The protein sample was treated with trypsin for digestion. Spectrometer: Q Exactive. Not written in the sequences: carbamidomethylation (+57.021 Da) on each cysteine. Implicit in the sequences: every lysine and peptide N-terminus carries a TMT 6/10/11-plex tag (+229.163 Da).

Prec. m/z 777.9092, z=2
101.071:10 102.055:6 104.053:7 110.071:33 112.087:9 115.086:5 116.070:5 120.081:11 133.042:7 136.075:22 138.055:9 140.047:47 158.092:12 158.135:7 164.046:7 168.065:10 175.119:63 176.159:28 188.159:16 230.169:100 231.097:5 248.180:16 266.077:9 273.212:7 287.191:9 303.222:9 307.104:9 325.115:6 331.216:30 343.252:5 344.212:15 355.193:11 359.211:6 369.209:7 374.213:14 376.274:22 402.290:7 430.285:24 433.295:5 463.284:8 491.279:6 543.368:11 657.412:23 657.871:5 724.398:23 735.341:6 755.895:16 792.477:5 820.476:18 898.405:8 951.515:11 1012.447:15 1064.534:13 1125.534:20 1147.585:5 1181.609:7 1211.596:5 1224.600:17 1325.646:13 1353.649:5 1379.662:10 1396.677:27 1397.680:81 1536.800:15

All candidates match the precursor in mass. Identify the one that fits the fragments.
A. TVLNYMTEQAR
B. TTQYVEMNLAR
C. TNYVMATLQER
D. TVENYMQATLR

A. Matches (b and y ions) = 14 for A, 4 for B, 3 for C and 5 for D.

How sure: confident, 99%
Peak annotations:
- cleaved tag, 230.169
- y(1), 175.119
- b(1), 331.216
- b(2), 430.285
- b(4), 657.412
- imm Y, 136.075
- y(9), 1125.534
- b(5), 820.476
- y(10), 1224.600
- y(8), 1012.447
- y(3), 374.213
- y(1)-17, 158.092
- b(3), 543.368
- b(6), 951.515
- imm Q, 101.071
- a(1), 303.222
- imm R-17, 112.087
- y(7), 898.405
- a(2), 402.290
- b(8), 1181.609
- imm M, 104.053
- y(6), 735.341
- imm E, 102.055
- a(5), 792.477